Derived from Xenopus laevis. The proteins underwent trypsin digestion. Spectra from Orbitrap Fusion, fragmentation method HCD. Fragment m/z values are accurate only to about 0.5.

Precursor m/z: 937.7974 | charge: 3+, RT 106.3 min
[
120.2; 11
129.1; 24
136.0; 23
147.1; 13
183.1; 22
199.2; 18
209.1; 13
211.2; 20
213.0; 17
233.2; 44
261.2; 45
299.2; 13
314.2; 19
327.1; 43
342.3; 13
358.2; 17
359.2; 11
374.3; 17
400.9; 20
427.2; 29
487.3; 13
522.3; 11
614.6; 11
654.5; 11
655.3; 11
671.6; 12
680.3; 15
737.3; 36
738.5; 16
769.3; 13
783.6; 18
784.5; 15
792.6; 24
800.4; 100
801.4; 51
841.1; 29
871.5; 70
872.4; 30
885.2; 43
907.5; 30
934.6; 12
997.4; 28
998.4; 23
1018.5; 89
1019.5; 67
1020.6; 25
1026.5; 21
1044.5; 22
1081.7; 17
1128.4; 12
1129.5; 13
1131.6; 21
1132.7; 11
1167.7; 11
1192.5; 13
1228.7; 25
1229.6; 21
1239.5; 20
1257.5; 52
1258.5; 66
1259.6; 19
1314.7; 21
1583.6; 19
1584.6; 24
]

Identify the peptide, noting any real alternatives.
FIIDGWHQMEPDNPLFAPSELLNK 99%

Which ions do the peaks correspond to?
{"129.1": "y1-H2O", "147.1": "y1", "233.2": "a2", "261.2": "y2 or b2", "374.3": "y3 or b3", "400.9": "y7++", "487.3": "y4", "792.6": "b13++", "800.4": "y7", "801.4": "y7 iso1", "841.1": "b14++", "871.5": "y8", "872.4": "y8 iso1", "997.4": "b8", "998.4": "b8 iso1", "1018.5": "y9", "1019.5": "y9 iso1", "1128.4": "b9", "1131.6": "y10", "1132.7": "y10 iso1", "1228.7": "y11", "1239.5": "b10-H2O", "1257.5": "b10", "1583.6": "b13"}

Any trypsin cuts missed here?
Missed sites: 0.

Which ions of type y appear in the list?
y1, y4, y7, y8, y9, y10 and y11.